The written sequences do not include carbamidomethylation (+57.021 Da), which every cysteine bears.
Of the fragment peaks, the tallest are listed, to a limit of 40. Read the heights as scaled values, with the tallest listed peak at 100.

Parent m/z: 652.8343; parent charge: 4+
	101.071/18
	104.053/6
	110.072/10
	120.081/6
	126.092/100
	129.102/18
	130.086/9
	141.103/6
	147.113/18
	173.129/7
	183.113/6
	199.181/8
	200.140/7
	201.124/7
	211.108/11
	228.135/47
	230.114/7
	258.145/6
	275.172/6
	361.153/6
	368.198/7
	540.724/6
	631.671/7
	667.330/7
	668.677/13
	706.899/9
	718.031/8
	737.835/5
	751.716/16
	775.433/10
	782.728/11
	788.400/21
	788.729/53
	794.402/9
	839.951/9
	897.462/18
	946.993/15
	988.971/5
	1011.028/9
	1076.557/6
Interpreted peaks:
- 147.11: y1 +K
- 275.17: y2 +Q
- 706.90: y12++
- 775.43: y13++ +H
- 839.95: y14++ +E
- 897.46: y15++ +D
- 946.99: y16++ +V
- 631.67: y16+++
- 1011.03: y17++ +Q
- 1076.56: y18++ +M
- 718.03: y18+++
- 751.72: y19+++ +T
- 794.40: y20+++ +Q
- 228.14: b2 +(+42.01)-GK
- 129.10: y1-H2O
- 130.09: y1-NH3
- 258.15: y2-NH3
- 211.11: b2-NH3
- 200.14: a2
- 230.11: internal-QT
- 361.15: internal-QTM
- 101.07: Q immonium
- 104.05: M immonium
- 110.07: H immonium
Peptide: (+42.01)-GKQTMQVDEHARPQTTLEQLQK - 98%
Theoretical neutral mass: 2607.3075 Da; Mass error: +0.2 ppm; Source protein: 3-ketoacyl-CoA thiolase, mitochondrial (ACAA2, P42765); Position in protein: 213-234; Species: Homo sapiens

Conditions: The origin of the sample is Homo sapiens. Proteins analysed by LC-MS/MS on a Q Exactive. Conditions of this sample: method: Q Exactive, LC-MS/MS. The peptides result from digestion with trypsin. Precursor fragmentation: HCD.